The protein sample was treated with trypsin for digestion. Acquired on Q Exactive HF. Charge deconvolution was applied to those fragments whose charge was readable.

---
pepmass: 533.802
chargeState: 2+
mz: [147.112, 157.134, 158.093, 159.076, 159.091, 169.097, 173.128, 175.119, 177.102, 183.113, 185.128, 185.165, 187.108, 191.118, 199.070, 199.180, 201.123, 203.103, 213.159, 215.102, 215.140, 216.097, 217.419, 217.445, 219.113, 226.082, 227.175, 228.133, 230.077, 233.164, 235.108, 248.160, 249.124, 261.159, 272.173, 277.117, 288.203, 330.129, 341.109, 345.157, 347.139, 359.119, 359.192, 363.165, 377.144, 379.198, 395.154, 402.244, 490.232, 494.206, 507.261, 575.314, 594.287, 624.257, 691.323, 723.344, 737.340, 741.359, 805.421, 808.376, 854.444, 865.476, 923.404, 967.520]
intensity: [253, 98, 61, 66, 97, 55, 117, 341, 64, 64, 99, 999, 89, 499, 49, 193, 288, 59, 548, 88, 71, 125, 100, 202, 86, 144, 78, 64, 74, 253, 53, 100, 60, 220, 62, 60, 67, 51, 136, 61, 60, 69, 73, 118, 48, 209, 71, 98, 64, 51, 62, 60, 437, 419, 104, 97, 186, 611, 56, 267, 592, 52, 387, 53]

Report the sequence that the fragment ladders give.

Given a precursor m/z of 533.802 and a charge of 2+, the neutral mass equals 1065.589 Da.

y series, C-terminal residue first, counted from water plus a proton (19.018):
y1 147.112: +128.094 = K
y2 248.160: +101.048 = T
y3 379.198: +131.038 = M
y4 507.261: +128.063 = Q
y5 594.287: +87.026 = S
y6 741.359: +147.072 = F
y7 854.444: +113.085 = L/I
y8 967.520: +113.076 = L/I
Difference between MH+ and the last y ion: 99.08 = V

Match: VLIFSQMTK, calculated mass 1065.589 Da. These steps cannot tell L from I.

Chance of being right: 0.99
Annotation: 147.112 -> y1; 248.160 -> y2; 379.198 -> y3; 507.261 -> y4; 594.287 -> y5; 741.359 -> y6; 854.444 -> y7; 967.520 -> y8; 213.159 -> b2; 490.232 -> y4-NH3; 723.344 -> y6-H2O; 185.165 -> a2; 345.157 -> int FSQ-H2O; 347.139 -> int SQM; 363.165 -> int FSQ; 494.206 -> int FSQM